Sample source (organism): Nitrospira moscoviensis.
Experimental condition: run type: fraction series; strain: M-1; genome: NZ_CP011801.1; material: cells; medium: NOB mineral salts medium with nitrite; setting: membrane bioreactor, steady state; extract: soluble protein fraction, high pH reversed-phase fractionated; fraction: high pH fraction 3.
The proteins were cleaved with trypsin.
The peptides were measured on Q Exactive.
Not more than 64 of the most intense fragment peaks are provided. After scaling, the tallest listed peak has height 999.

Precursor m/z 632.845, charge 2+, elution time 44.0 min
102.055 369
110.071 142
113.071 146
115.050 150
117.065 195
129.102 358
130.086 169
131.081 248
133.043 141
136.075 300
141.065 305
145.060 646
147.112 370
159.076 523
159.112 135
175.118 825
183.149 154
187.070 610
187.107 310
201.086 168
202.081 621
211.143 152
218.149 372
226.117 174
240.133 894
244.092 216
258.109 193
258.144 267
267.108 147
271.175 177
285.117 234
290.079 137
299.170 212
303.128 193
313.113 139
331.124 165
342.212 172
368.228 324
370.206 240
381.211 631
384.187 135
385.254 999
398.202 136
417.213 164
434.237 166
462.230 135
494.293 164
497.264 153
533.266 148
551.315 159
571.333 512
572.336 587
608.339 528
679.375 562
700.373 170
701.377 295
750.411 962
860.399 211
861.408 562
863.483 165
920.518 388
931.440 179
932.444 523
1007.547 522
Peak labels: 147.112 y1 +K; 218.149 y2 +A; 381.211 y3 +Y; 494.293 y4 +L; 551.315 y5 +G; 608.339 y6 +G; 679.375 y7 +A; 750.411 y8 +A; 920.518 y10 +GI; 1007.547 y11 +S; 159.076 b2 +GT; 258.144 b3 +V; 129.102 y1-H2O; 130.086 y1-NH3; 141.065 b2-H2O; 240.133 b3-H2O; 384.187 b5-H2O; 131.081 a2; 299.170 int AGGL; 136.075 imm. Y
Best hit: GTVSGIAAGGLYAK, probability 99%
Formula: C56H93N15O18
Backbone bonds with an ion: 11 of 13
Protein: PorV/PorQ family protein (NITMOv2_2288, A0A0K2GCV8)
Measured neutral mass: 1263.675 Da
Order not shown by the fragments: G1-T2, G5-I6